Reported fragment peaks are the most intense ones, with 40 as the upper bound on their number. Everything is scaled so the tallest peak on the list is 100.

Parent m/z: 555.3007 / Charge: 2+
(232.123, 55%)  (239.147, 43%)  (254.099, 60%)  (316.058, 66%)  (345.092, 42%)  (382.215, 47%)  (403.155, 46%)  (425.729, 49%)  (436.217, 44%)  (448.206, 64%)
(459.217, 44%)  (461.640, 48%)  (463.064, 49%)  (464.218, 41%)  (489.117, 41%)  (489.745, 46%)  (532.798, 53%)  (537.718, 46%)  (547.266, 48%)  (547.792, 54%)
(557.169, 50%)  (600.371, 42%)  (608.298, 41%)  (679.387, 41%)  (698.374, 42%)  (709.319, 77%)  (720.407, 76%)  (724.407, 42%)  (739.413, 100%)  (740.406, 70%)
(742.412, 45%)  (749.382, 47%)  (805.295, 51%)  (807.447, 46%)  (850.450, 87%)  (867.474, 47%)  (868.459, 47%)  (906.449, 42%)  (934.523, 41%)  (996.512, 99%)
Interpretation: IEQSQHIVR (about even, 60%)
Measured neutral mass: 1108.587 Da
Ion assignments:
739.413,y6
996.512,y8
850.450,y7-NH3
425.729,y7-NH3²⁺
867.474,y7

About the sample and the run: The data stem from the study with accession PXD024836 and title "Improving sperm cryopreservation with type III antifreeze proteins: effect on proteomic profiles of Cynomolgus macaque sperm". Sample conditions: organism: Macaca fascicularis; material: sperm. Proteins were digested with trypsin. The measurements were made on timsTOF Pro.